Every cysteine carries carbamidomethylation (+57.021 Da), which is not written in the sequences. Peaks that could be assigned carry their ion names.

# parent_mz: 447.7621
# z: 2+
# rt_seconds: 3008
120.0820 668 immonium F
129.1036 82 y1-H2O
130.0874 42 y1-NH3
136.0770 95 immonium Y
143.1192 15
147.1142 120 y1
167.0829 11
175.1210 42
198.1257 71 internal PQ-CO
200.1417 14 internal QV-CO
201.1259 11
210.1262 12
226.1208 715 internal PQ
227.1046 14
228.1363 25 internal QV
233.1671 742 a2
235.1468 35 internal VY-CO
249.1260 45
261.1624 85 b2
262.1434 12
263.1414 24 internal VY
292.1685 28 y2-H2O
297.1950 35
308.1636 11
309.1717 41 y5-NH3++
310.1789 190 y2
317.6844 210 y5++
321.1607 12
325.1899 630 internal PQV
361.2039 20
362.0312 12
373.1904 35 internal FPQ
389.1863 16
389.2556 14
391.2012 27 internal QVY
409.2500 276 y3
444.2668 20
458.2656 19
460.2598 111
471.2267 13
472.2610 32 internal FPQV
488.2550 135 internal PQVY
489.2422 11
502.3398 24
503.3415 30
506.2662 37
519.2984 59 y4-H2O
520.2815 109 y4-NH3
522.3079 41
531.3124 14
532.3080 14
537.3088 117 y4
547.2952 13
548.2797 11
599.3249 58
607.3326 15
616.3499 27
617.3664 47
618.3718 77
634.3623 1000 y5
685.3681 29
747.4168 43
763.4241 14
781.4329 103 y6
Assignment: IFPQVYK
Match confidence: 99%
Modifications: none
Elemental formula: C45H67N9O10
Mass error: +9.6 ppm
Backbone bonds with an ion: 6 of 6
Neutral mass: 893.510 Da

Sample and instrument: Digestion of the proteins employed trypsin. Instrument: Orbitrap Fusion Lumos; fragmentation: HCD.